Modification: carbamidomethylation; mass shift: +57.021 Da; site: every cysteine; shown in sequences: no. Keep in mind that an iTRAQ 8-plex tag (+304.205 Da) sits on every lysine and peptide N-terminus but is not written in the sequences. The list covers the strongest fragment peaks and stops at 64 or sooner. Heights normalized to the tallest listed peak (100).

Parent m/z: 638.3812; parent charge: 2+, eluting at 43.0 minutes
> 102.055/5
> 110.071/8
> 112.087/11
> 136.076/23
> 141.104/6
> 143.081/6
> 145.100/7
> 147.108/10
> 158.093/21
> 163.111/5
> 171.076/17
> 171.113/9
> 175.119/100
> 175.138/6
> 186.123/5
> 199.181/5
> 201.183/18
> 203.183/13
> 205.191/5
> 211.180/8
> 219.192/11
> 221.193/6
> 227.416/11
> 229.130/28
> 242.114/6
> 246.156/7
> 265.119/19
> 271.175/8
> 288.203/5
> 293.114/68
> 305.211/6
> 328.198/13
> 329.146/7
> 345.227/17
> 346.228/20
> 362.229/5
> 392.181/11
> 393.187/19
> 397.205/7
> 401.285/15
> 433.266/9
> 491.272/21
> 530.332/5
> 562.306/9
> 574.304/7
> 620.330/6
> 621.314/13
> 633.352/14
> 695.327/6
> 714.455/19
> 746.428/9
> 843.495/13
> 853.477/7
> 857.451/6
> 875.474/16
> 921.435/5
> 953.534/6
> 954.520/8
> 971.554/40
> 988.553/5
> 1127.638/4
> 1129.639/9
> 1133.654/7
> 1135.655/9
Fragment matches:
175.119 → y1
288.203 → y2
401.285 → y3
530.332 → y4
714.455 → y6
843.495 → y7
433.266 → b1
562.306 → b2
633.352 → b3
746.428 → b4
875.474 → b5
988.553 → b6
158.093 → y1-NH3
271.175 → y2-NH3
857.451 → b5-H2O
971.554 → b6-NH3
102.055 → imm(E)
112.087 → imm(R-NH3)
305.211 → intact tag
Suggested sequence: QEALELIR
ID confidence: 0.99
PTMs: only the fixed ones
Chemical formula: C49[13C]7H98N15[15N]O17
Precursor mass error: -1.8 ppm
Bonds covered: 7 of 7
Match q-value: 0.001
Measured neutral mass: 1274.748 Da
Residues whose order the peaks leave open: none

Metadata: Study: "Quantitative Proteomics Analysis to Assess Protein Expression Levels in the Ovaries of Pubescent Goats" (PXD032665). This sample is of Capra hircus origin. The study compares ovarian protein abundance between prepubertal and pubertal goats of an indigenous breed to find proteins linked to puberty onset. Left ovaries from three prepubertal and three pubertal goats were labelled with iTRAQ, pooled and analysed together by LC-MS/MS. Experimental condition: strain: Anhui white goat; material: ovary; itraq mix: prepubertal and pubertal ovaries. The enzyme used for digestion was trypsin. The measurements were made on Q Exactive HF.